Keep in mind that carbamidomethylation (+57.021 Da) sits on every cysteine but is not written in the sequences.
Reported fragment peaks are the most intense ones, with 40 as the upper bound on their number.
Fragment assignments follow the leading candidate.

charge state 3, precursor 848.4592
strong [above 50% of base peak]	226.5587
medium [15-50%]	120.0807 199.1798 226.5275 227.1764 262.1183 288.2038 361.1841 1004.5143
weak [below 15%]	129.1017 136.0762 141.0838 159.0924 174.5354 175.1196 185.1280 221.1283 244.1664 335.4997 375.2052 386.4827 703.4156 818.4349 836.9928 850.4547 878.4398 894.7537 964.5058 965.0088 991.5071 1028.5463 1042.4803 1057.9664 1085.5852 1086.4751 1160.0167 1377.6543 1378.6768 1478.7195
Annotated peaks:
mz,ion
175.1196,y1 +R
288.2038,y2 +L
850.4547,y14(2+)
964.5058,y16(2+) +LD
1028.5463,y17(2+) +Q
262.1183,b2 +FN
375.2052,b3 +L
120.0807,imm. F
965.0088,y16(2+) iso1
Best match: FNLLQLDQQLIFRPGEEVDLR
Assignment confidence: probable, 90%
Lower-ranked matches: n/a
Elemental formula: C115H183N31O34 | Bond coverage: 7 of 20 | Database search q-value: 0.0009 | Precursor neutral mass: 2542.356 Da

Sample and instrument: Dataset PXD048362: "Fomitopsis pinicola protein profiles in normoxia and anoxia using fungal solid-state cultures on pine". Sample from Fomitopsis pinicola. Digestion of the proteins employed trypsin. MS instrument: Orbitrap Exploris 480.